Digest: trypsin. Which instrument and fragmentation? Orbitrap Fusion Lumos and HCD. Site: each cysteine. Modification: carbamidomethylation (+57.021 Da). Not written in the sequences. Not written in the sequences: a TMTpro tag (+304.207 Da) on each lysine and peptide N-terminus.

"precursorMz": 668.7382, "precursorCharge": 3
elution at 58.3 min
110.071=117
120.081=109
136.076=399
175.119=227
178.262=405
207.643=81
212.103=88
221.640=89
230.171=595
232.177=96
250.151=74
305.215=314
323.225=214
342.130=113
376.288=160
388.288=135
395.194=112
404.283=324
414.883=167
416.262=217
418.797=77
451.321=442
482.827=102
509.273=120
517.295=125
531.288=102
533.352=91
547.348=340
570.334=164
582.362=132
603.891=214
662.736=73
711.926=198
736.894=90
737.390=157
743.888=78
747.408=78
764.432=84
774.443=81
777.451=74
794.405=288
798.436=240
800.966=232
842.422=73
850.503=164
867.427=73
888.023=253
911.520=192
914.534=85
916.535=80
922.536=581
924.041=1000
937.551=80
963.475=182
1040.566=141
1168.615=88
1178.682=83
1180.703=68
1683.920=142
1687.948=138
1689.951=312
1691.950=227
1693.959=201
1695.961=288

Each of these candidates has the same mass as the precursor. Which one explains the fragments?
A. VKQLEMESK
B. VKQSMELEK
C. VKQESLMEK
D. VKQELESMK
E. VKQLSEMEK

Choice D, VKQELESMK. The counts of b and y ions that match are 10 for A, 8 for B, 11 for C, 14 for D and 8 for E.

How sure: 0.99
Annotation:
451.32,y1+
547.35,b4++
404.28,b1+
305.22,cleaved tag
798.44,y4+
800.97,y8++
603.89,b5++
711.93,b7++
911.52,y5+
376.29,a1+
1040.57,y6+
582.36,y2+
482.83,b3++
1168.62,y7+
418.80,b2++
777.45,b8++
662.74,parent-H2O+++